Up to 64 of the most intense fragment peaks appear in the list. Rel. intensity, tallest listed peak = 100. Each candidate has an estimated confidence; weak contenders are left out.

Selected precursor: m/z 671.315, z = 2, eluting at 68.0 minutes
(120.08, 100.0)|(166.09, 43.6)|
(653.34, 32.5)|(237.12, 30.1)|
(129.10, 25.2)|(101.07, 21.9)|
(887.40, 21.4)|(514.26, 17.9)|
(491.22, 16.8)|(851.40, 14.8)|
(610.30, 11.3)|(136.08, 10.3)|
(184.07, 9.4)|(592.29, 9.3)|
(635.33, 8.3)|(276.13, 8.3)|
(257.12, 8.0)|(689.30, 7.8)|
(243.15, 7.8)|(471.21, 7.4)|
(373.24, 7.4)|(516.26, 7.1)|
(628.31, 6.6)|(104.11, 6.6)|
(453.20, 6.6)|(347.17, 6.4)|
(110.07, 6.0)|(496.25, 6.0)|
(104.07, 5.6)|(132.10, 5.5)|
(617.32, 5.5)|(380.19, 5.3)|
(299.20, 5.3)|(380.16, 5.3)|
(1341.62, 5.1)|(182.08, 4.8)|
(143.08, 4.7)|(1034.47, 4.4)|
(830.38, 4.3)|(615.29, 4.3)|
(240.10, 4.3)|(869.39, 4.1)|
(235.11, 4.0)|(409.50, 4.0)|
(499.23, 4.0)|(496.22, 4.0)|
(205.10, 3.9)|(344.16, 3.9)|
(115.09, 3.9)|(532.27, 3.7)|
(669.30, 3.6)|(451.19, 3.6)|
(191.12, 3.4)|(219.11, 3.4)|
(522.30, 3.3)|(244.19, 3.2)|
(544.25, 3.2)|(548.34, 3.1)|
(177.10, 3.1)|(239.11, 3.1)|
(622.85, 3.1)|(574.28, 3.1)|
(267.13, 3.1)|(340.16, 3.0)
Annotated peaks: F immonium 120.08, y1 166.09, y2 237.12, Q immonium 101.07, b9 887.40, b4 491.22, y9 851.40, internal AGF 276.13, internal AGFA 347.17, parent 1341.62, b10 1034.47, b8 830.38, b9-H2O 869.39, b2 235.11, internal SQQ 344.16, y2-H2O 219.11, internal PNGAGF 544.25, internal QPN 340.16
Proposed sequence: FSQQPNGAGFAAF
Confidence in the match: confident
Competing matches: none in contention
Modifications: none | Intensity explained: 49% | Bond coverage: 7 of 12 | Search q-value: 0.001 | Protein's organism: Homo sapiens | Order not shown by the fragments: F1-S2, P5-A8

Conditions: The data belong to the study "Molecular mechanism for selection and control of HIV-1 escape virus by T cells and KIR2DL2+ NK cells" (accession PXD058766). The study covers Homo sapiens and Human immunodeficiency virus 1. The study examines how HLA-C*12:02-restricted CD8+ T cells select an HIV-1 Pol escape mutant (PolV472A) and how KIR2DL2+ NK cells recognise cells infected with it. HLA class I immunopeptidomes were profiled from CD4.221-C*12:02 cells infected with wild-type NL4-3 or the PolV472A mutant virus, each sample split into odd and even HPLC fraction pools. Experimental condition: strain: CD4.221-C*12:02; material: B lymphoblastoid cells; treatment: HIV-1 NL4-3 PolV472A infection; genotype: virus Pol V472A mutant; time: 3 days post infection; extract: HLA class I peptides (W6/32 immunoprecipitation); fraction: odd fraction pool. Prep note: protease digestion skipped. The instrument was Q Exactive HF.